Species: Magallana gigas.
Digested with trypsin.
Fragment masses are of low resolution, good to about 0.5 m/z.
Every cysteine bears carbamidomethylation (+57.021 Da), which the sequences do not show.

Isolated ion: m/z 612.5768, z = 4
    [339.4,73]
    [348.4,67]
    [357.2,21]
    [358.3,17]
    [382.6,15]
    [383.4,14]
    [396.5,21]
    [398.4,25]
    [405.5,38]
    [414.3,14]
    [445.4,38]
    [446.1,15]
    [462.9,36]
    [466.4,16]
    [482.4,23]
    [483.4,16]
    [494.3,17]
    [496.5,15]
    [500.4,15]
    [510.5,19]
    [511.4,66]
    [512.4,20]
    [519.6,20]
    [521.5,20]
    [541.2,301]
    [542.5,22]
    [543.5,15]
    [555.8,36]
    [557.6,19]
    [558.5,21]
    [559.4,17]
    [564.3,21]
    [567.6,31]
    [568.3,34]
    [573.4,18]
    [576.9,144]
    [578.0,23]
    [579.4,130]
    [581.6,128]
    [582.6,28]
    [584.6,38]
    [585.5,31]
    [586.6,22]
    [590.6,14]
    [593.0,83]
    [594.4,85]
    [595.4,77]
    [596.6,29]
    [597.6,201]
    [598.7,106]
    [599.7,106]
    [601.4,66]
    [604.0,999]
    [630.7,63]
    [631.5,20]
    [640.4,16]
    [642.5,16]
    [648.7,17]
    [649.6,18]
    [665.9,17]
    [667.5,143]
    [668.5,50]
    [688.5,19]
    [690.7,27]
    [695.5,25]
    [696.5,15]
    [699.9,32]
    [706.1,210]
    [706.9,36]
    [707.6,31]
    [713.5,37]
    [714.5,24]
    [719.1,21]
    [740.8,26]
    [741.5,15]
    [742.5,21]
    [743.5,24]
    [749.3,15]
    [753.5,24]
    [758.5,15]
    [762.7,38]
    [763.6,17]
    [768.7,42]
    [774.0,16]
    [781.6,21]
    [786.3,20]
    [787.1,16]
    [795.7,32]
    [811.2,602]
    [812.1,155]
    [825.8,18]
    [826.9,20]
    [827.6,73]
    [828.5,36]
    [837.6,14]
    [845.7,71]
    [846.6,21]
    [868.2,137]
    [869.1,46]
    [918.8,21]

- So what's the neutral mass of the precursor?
  The m/z less the proton mass (1.00728), all multiplied by 4, is 2446.278 Da.

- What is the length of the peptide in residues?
  Number of residues: 22.

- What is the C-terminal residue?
  That is lysine (K).

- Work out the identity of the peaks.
  * 811.2 = y15 2+
* 541.2 = y15 3+
* 706.1 = y13 2+
* 868.2 = y16 2+
* 599.7 = y11 2+
* 594.4 = b5-H2O
* 827.6 = b7
* 511.4 = b4
* 713.5 = b6
* 828.5 = b7 13C
* 398.4 = b3
* 512.4 = b4 13C

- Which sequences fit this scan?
  - HFLITTNPLNVLATEAELDHAK: 99%

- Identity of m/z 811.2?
  m/z 811.2 is due to y15 2+, that is, the last 15 residues (PLNVLATEAELDHAK), charge 2+.